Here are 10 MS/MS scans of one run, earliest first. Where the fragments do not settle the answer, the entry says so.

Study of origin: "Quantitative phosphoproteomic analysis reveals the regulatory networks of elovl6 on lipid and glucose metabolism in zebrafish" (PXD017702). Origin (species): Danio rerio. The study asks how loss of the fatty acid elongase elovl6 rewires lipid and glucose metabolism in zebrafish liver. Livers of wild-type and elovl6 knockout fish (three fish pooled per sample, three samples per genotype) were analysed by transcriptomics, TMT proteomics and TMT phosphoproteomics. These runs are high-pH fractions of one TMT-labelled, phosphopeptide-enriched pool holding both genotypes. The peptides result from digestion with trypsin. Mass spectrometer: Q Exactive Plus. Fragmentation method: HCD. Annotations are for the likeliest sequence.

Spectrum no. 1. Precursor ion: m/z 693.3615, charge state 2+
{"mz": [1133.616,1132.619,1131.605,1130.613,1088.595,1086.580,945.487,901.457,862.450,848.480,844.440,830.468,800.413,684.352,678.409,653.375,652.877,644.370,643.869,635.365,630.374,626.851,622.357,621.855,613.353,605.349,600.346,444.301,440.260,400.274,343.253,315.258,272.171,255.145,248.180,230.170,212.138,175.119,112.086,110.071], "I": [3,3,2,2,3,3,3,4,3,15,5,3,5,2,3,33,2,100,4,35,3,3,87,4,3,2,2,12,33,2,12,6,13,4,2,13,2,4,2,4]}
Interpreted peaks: 110.07: H immonium; 112.09: R-NH3 immonium; 175.12: y1; 230.17: cleaved tag; 255.15: y2-NH3; 272.17: y2; 315.26: a1; 343.25: b1; 440.26: y4; 444.30: b2; 644.37: parent-H3PO4^2+; 678.41: b4; 684.35: parent-H2O^2+; 844.44: y8-H3PO4; 848.48: b6-H3PO4; 945.49: y9-H3PO4
Sequence: (+229.16)-ITPHT(+79.97)SPAPR
Posterior probability: 0.65
Other contenders: (+229.16)-ITPHTS(+79.97)PAPR - 0.30
The site of the modification is ambiguous.

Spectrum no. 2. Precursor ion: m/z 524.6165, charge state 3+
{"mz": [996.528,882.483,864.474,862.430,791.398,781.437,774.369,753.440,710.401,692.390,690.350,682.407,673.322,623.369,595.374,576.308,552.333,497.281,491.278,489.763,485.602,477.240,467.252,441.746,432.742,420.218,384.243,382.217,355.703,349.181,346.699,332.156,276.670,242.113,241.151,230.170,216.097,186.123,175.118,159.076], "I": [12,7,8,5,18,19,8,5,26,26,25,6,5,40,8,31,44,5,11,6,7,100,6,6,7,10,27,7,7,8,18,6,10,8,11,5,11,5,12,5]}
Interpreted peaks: 159.08: internal AS; 175.12: y1; 216.10: internal TN; 230.17: cleaved tag; 332.16: y3-NH3; 349.18: y3; 384.24: b2; 420.22: y4; 477.24: y5; 552.33: b4; 576.31: y6; 595.37: a5; 623.37: b5; 673.32: y7-NH3; 682.41: a6; 690.35: y7; 692.39: b6-H2O; 710.40: b6; 753.44: a7; 774.37: y8-NH3; 781.44: b7; 791.40: y8; 862.43: y9; 864.47: b8-H2O; 882.48: b8; 996.53: b9
Sequence: (+229.16)-PGPAASATNVGASSR
Posterior probability: 0.99
Formula: C62[13C]4H111N20[15N]O23
Bond coverage: 11 of 14
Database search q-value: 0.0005
Order not fixed by the main ion series: P1-G2, P3-A4

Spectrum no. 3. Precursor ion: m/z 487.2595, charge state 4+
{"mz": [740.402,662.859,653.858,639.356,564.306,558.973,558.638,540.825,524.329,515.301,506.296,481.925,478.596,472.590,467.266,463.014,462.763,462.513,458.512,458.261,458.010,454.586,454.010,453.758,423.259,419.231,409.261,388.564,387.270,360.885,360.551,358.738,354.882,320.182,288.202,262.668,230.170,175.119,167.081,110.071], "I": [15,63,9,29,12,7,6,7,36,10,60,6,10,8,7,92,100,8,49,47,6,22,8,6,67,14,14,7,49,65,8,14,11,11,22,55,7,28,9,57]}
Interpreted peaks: 110.07: H immonium; 175.12: y1; 230.17: cleaved tag; 262.67: y4^2+; 288.20: y2; 320.18: y5^2+; 358.74: b2^2+; 387.27: y3; 419.23: y7^2+; 423.26: b3^2+; 462.76: parent-H3PO4^4+; 463.01: parent-H3PO4^4+ isotope; 506.30: b5-H3PO4^2+; 524.33: y4; 639.36: y5; 662.86: b8-H3PO4^2+; 740.40: y6
Sequence: (+229.16)-EK(+229.16)EPS(+79.97)PTDHVIR
Posterior probability: 0.99
Formula: C76[13C]8H139N20[15N]2O28P
Bond coverage: 9 of 11
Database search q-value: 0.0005
Order not fixed by the main ion series: E1-K2, P4-S5

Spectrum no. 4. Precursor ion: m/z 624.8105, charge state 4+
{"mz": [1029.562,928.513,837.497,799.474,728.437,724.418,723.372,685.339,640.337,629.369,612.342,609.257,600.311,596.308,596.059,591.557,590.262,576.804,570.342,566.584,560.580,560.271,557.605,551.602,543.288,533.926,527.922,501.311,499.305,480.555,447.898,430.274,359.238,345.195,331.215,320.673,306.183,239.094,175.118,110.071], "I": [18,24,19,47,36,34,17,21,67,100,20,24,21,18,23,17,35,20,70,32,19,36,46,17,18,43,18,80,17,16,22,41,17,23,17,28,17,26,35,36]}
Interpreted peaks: 110.07: H immonium; 175.12: y1; 345.20: b1; 359.24: y3; 430.27: y4; 501.31: y5; 560.27: b7-H3PO4^2+; 566.58: b11^3+; 590.26: b12^3+; 600.31: parent-H3PO4^4+; 609.26: b7^2+; 612.34: y6-NH3; 629.37: y6; 685.34: b9-H3PO4^2+; 728.44: y7; 799.47: y8; 928.51: y9; 1029.56: y10
Sequence: (+229.16)-DDRYRS(+79.97)DIHTEAVQAALAR
Posterior probability: 0.99
Formula: C99[13C]4H168N32[15N]O37P
Bond coverage: 11 of 18
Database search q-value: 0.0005
Order not fixed by the main ion series: D2-D7, I8-H9, L17-A18

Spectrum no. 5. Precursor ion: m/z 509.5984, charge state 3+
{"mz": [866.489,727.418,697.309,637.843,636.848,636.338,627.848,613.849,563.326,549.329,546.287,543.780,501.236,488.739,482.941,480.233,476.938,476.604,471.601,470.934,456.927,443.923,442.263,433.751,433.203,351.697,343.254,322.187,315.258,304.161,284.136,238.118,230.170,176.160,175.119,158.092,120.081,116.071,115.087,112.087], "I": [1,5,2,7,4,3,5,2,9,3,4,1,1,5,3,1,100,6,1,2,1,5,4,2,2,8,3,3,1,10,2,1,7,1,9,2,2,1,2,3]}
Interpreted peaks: 112.09: R-NH3 immonium; 158.09: y1-NH3; 175.12: y1; 230.17: cleaved tag; 304.16: y2; 315.26: a1; 343.25: b1; 351.70: y5^2+; 433.20: y3; 442.26: b6-H3PO4^2+; 476.94: parent-H3PO4^3+; 543.78: y9-H3PO4^2+; 546.29: y4; 563.33: b8-H3PO4^2+; 627.85: b9-H3PO4^2+; 727.42: b5-H3PO4
Sequence: (+229.16)-LLS(+79.97)SDRLEER
Posterior probability: 0.55
Other contenders: (+229.16)-LLSS(+79.97)DRLEER - 0.40
The site of the modification is ambiguous.

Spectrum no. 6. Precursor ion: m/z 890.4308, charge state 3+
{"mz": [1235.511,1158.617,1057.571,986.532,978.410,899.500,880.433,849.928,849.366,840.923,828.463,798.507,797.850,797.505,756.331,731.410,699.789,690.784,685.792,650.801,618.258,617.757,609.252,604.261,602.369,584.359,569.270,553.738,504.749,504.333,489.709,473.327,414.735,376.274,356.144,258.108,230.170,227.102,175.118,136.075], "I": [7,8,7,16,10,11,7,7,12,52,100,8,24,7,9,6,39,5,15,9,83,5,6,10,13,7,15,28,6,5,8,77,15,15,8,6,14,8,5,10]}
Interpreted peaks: 136.08: Y immonium; 227.10: internal PE; 230.17: cleaved tag; 258.11: internal EQ; 356.14: internal PEE; 376.27: y1; 414.74: y5^2+; 473.33: y2; 489.71: b6^2+; 504.75: b7-H3PO4^2+; 553.74: b7^2+; 569.27: b8-H3PO4^2+; 584.36: y3-H2O; 602.37: y3; 609.25: b8-H2O^2+; 618.26: b8^2+; 650.80: b9-H3PO4^2+; 690.78: b9-H2O^2+; 699.79: b9^2+; 731.41: y4; 756.33: b10^2+; 797.85: b11-H2O^2+; 828.46: y5; 849.37: b5; 880.43: b6-H3PO4; 899.50: y6; 978.41: b6; 986.53: y7; 1057.57: y8; 1158.62: y9; 1235.51: b8
Sequence: (+229.16)-SHS(+79.97)EVEQEYLTASAPEEPK(+229.16)
Posterior probability: 0.60
Other contenders: (+229.16)-S(+79.97)HSEVEQEYLTASAPEEPK(+229.16) - 0.35
The site of the modification is ambiguous.

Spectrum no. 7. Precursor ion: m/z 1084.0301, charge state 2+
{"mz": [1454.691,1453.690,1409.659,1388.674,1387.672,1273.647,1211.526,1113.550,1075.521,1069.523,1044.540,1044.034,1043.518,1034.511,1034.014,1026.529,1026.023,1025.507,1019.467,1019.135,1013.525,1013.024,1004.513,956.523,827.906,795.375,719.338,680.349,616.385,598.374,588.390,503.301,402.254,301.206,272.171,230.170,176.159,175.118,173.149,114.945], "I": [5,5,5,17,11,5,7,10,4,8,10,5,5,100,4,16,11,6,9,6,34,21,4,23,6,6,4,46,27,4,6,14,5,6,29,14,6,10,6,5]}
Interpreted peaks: 175.12: y1; 230.17: cleaved tag; 272.17: y2; 301.21: b1; 402.25: b2; 503.30: b3; 588.39: a4; 598.37: b4-H2O; 616.39: b4; 956.52: b7; 1113.55: y11-H3PO4; 1211.53: y11; 1453.69: y14-H3PO4; 1454.69: y14-H3PO4 isotope
Sequence: (+229.16)-ATTLPQDPSSLSAETS(+79.97)PR
Posterior probability: 0.55
Other contenders: (+229.16)-ATTLPQDPSS(+79.97)LSAETSPR - 0.10; (+229.16)-ATTLPQDPSSLS(+79.97)AETSPR - 0.10; (+229.16)-ATTLPQDPS(+79.97)SLSAETSPR - 0.10; anything else - 0.15
The site of the modification is ambiguous.

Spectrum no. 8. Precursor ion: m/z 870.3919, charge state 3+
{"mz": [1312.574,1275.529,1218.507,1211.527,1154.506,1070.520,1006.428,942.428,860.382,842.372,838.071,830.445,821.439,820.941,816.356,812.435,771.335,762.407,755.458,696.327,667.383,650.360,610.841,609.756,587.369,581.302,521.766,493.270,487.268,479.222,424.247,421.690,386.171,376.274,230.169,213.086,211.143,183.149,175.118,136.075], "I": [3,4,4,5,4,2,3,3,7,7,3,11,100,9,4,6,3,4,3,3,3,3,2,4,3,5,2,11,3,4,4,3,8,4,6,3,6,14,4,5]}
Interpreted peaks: 136.08: Y immonium; 175.12: y1; 230.17: cleaved tag; 386.17: b5-H2O^2+; 421.69: b6-H2O^2+; 424.25: b2; 479.22: b7^2+; 493.27: b3-H3PO4; 581.30: y5; 609.76: y10^2+; 696.33: y6; 762.41: b6-H3PO4; 771.34: b5-H2O; 842.37: b6-H2O; 860.38: b6; 942.43: y8-CH4SO; 1006.43: y8; 1070.52: b8; 1154.51: y10-CH4SO; 1211.53: y11-CH4SO; 1218.51: y10; 1275.53: y11; 1312.57: y12-CH4SO
Sequence: (+229.16)-HGS(+79.97)PTAPIYTGPDYM(+15.99)DTSAFR
Posterior probability: 0.98
Formula: C109[13C]4H167N27[15N]O39PS
Bond coverage: 10 of 20
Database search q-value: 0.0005
Order not fixed by the main ion series: H1-G2, S3-A6, Y9-T10, P12-D13, Y14-M15, T17-F20

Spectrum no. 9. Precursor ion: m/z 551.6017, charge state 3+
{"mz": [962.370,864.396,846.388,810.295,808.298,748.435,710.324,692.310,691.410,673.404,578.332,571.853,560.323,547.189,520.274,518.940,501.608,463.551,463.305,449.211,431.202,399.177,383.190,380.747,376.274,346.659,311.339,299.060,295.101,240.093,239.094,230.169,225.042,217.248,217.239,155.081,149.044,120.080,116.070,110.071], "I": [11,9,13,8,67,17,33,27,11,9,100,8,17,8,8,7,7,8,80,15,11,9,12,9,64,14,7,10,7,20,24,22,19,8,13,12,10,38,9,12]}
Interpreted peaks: 110.07: H immonium; 116.07: a1; 120.08: F immonium; 155.08: internal PG; 230.17: cleaved tag; 376.27: y1; 383.19: internal PGLD; 399.18: internal HFN; 449.21: b4-H3PO4; 463.31: y2; 518.94: parent-H3PO4^3+; 547.19: b4; 560.32: y3-H2O; 578.33: y3; 673.40: y4-H2O; 691.41: y4; 710.32: b6-H3PO4; 748.44: y5; 808.30: b6; 864.40: b8-H3PO4; 962.37: b8
Sequence: (+42.01)-TS(+79.97)VHFNPGLDSK(+229.16)
Posterior probability: 0.55
Other contenders: (+42.01)-T(+79.97)SVHFNPGLDSK(+229.16) - 0.40
The site of the modification is ambiguous.

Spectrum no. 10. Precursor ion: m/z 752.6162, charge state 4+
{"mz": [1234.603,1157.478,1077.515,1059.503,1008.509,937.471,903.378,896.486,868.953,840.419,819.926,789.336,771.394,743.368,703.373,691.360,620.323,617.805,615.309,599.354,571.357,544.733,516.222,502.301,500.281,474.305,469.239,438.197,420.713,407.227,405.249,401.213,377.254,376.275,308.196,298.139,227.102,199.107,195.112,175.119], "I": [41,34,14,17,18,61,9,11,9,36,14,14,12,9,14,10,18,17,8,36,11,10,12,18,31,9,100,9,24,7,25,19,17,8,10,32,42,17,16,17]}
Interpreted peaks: 175.12: y1; 195.11: internal PP; 199.11: internal PE-CO; 227.10: internal PE; 298.14: internal PEA; 308.20: internal PPI; 401.21: y3; 405.25: internal PPPI; 420.71: y7^2+; 438.20: internal PPQD; 469.24: y8^2+; 500.28: y4; 502.30: internal PPPPI; 599.35: internal PPPPPI; 615.31: y5; 617.81: y11^2+; 620.32: b4-H3PO4; 691.36: b5-H3PO4; 743.37: y6; 771.39: y14^2+; 789.34: b5; 819.93: y15^2+; 840.42: y7; 903.38: b6; 937.47: y8; 1008.51: y9; 1077.52: b9-H3PO4; 1157.48: b9-H2O; 1234.60: y11
Sequence: (+229.16)-SSS(+79.97)FANQGSPPPPPIPEAPPQDVPER
Posterior probability: 0.40
Other contenders: (+229.16)-SS(+79.97)SFANQGSPPPPPIPEAPPQDVPER - 0.35; (+229.16)-S(+79.97)SSFANQGSPPPPPIPEAPPQDVPER - 0.20
The site of the modification is ambiguous.